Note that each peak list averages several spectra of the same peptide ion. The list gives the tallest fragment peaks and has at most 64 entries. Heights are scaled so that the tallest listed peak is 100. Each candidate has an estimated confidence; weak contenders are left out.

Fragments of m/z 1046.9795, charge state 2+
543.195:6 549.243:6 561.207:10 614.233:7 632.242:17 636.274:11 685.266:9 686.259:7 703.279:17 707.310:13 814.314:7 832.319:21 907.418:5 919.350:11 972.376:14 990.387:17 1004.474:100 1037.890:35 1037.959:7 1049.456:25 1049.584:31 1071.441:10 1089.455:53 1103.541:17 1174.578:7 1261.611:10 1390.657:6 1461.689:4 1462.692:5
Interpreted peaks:
549.243 → y5
636.274 → y6
707.310 → y7
907.418 → y9
1004.474 → y10
1103.541 → y11
1174.578 → y12
1261.611 → y13
1390.657 → y14
1461.689 → y15
561.207 → b5
632.242 → b6
703.279 → b7
832.319 → b8
919.350 → b9
990.387 → b10
1089.455 → b11
543.195 → b5-H2O
614.233 → b6-H2O
685.266 → b7-H2O
686.259 → b7-NH3
814.314 → b8-H2O
972.376 → b10-H2O
1071.441 → b11-H2O
1037.959 → precursor-H2O^2
1462.692 → y15 M+1
First choice: TEDSQAAESAVPSLASSEGEK (confidence 99%)
Modified residues: none
Monoisotopic mass: 2091.9444 Da
Backbone bonds with an ion: 11 of 20

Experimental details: Taxon: Zea mays. Frag. method: CID.